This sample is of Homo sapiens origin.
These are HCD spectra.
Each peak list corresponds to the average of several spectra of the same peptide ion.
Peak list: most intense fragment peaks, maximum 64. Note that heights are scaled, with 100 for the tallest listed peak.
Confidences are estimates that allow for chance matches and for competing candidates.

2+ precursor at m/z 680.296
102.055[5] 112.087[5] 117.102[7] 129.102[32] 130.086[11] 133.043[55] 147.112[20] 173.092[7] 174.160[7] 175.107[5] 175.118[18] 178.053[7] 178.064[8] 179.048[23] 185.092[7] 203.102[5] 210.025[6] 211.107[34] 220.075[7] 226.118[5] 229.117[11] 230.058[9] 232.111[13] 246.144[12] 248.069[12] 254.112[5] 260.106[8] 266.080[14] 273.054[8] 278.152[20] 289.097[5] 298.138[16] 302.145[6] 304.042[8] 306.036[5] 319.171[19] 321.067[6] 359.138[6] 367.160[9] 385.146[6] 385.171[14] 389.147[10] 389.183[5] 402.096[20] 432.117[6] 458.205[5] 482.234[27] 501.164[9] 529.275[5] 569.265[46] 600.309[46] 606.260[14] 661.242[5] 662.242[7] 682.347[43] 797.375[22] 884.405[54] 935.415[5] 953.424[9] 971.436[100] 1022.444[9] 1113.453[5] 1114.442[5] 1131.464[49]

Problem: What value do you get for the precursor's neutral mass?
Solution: Take the m/z, subtract 1.00728, multiply what remains by 2, and you get 1358.577 Da.

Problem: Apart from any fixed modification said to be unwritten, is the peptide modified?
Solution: Yes, report acetylation on the N-terminus and carbamidomethylation on C3.

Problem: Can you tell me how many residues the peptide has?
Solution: Peptide length = 12 residues.

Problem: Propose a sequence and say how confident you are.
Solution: (+42.01)-SVC(+57.02)SSDLSYGSR [0.99]

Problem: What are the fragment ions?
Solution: 175.12 -> y1 +R, 319.17 -> y3 +GS, 482.23 -> y4 +Y, 569.27 -> y5 +S, 682.35 -> y6 +L, 797.38 -> y7 +D, 884.41 -> y8 +S, 971.44 -> y9 +S, 1131.46 -> y10 +C(+57.02), 229.12 -> b2 +(+42.01)-SV, 389.15 -> b3 +C(+57.02), 302.15 -> y3-NH3, 953.42 -> y9-H2O, 1113.45 -> y10-H2O, 1114.44 -> y10-NH3, 211.11 -> b2-H2O, 102.06 -> a1, 220.08 -> int C(+57.02)S-CO, 230.06 -> int C(+57.02)S-H2O, 232.11 -> int VC(+57.02)-CO, 248.07 -> int C(+57.02)S, 260.11 -> int VC(+57.02), 112.09 -> R-NH3 immonium, 133.04 -> C(cam) immonium

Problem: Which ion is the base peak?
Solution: That's y9 at m/z 971.436, in other words the last 9 residues (SSDLSYGSR), charge 1+.

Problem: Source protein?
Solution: Keratin-associated protein 10-12 (KRTAP10-12, P60413), residues 2 to 13 (shared; other genes: 2).

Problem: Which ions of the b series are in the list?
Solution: b2 and b3.

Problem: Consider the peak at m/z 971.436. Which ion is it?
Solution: m/z 971.436: y9, the last 9 residues (SSDLSYGSR), charge 1+.